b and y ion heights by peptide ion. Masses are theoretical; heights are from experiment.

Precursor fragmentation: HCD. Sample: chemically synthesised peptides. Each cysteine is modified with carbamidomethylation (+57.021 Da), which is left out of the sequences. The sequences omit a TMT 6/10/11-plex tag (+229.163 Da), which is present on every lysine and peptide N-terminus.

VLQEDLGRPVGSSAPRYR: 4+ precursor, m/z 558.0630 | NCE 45
175.119 : 54 = y1,
296.172 : 9 = y4²⁺,
329.239 : 100 = b1,
331.690 : 4 = y5²⁺,
338.182 : 22 = y2,
375.206 : 4 = y6²⁺,
418.722 : 3 = y7²⁺,
434.906 : 2 = y12³⁺,
442.323 : 81 = b2,
447.233 : 16 = y8²⁺,
472.600 : 21 = y13³⁺,
494.283 : 1 = y3,
496.767 : 15 = y9²⁺,
510.943 : 3 = y14³⁺,
545.294 : 47 = y10²⁺,
570.381 : 43 = b3,
570.832 : 7 = b8²⁺,
591.336 : 11 = y4,
596.643 : 2 = y16³⁺,
631.357 : 6 = b16³⁺,
634.338 : 4 = y17³⁺,
651.855 : 2 = y12²⁺,
662.373 : 4 = y5,
668.893 : 2 = b10²⁺,
697.404 : 4 = b11²⁺,
699.424 : 15 = b4,
708.397 : 8 = y13²⁺,
740.920 : 3 = b12²⁺,
749.405 : 7 = y6,
765.910 : 2 = y14²⁺,
784.436 : 3 = b13²⁺,
814.451 : 63 = b5,
830.432 : 3 = y15²⁺,
836.437 : 7 = y7,
893.459 : 13 = y8,
894.461 : 11 = y16²⁺,
927.535 : 4 = b6,
951.003 : 2 = y17²⁺,
984.556 : 5 = b7,
992.527 : 6 = y9,
1089.580 : 8 = y10

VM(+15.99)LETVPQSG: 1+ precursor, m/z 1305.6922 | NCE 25
329.239 : 2 = b1,
388.183 : 5 = y4,
476.274 : 2 = b2,
589.358 : 3 = b3,
718.401 : 9 = b4,
819.448 : 21 = b5,
918.517 : 100 = b6,
1143.628 : 3 = b8,
1230.660 : 3 = b9

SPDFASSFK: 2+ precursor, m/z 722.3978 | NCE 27
317.202 : 98 = b1,
376.276 : 22 = y1,
523.344 : 13 = y2,
529.282 : 88 = b3,
564.300 : 14 = y8²⁺,
610.376 : 17 = y3,
676.350 : 12 = b4,
697.408 : 25 = y4,
747.387 : 13 = b5,
768.445 : 18 = y5,
834.419 : 10 = b6,
915.514 : 78 = y6,
921.452 : 6 = b7,
1030.541 : 6 = y7,
1068.520 : 9 = b8,
1127.593 : 100 = y8

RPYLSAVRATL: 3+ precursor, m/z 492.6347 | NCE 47
132.102 : 22 = y1,
193.639 : 18 = b1²⁺,
233.150 : 15 = y2,
242.166 : 3 = b2²⁺,
323.697 : 11 = b3²⁺,
380.239 : 8 = b4²⁺,
386.271 : 19 = b1,
423.755 : 68 = b5²⁺,
459.274 : 100 = b6²⁺,
460.288 : 17 = y4,
483.324 : 2 = b2,
508.808 : 42 = b7²⁺,
559.356 : 20 = y5,
630.393 : 37 = y6,
646.387 : 5 = b3,
717.425 : 79 = y7,
830.509 : 22 = y8,
846.503 : 14 = b5,
917.541 : 20 = b6,
993.573 : 6 = y9,
1016.609 : 5 = b7,
1090.625 : 14 = y10

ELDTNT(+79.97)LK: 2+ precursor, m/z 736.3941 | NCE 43
359.213 : 95 = b1,
376.276 : 91 = y1,
472.297 : 30 = b2,
489.360 : 53 = y2,
587.324 : 100 = b3,
688.371 : 23 = b4,
784.417 : 5 = y4,
802.414 : 33 = b5,
885.464 : 28 = y5